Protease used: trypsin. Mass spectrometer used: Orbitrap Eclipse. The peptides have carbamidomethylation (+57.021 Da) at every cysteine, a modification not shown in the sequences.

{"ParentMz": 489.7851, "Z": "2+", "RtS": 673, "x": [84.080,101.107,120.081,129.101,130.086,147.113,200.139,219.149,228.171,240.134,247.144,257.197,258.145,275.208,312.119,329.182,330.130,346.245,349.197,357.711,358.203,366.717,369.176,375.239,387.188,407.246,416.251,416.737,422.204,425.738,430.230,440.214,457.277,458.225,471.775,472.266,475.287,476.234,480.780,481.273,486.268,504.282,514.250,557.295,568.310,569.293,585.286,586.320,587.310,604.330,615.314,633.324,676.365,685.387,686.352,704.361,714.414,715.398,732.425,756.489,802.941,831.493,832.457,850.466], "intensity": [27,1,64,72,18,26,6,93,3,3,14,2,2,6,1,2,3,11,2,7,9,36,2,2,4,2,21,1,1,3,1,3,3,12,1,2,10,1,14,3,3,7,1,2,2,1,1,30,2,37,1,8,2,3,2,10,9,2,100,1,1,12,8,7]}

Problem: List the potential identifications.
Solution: FVKEEAKK
Assignment confidence: 0.99

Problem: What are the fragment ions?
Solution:
147.113 → y1 +K
275.208 → y2 +K
346.245 → y3 +A
475.287 → y4 +E
604.330 → y5 +E
732.425 → y6 +K
366.717 → y6++
831.493 → y7 +V
416.251 → y7++
247.144 → b2 +FV
375.239 → b3 +K
504.282 → b4 +E
633.324 → b5 +E
704.361 → b6 +A
832.457 → b7 +K
129.101 → y1-H2O
130.086 → y1-NH3
257.197 → y2-H2O
457.277 → y4-H2O
586.320 → y5-H2O
587.310 → y5-NH3
714.414 → y6-H2O
715.398 → y6-NH3
357.711 → y6-H2O++
358.203 → y6-NH3++
407.246 → y7-H2O++
486.268 → b4-H2O
615.314 → b5-H2O
686.352 → b6-H2O
219.149 → a2
676.365 → a6
480.780 → precursor-H2O++
481.273 → precursor-NH3++
200.139 → int(AK)
228.171 → int(VK)
240.134 → int(KE-H2O)
258.145 → int(KE)
312.119 → int(EEA-H2O)
329.182 → int(EAK)
330.130 → int(EEA)
369.176 → int(KEE-H2O)
387.188 → int(KEE)
458.225 → int(KEEA)
84.080 → Imm-K-NH3
101.107 → Imm-K
120.081 → Imm-F

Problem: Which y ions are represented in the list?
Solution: y1, y2, y3, y4, y5, y6 and y7.

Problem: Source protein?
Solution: Transmembrane protein (KIW84_057884, A0A9D4X5Q5, Pisum sativum), residues 127 to 134.

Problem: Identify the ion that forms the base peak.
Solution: The peak at m/z 732.425 belongs to y6, i.e. the last 6 residues (KEEAKK), charge 1+.

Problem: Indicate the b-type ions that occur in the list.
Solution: b2, b3, b4, b5, b6 and b7.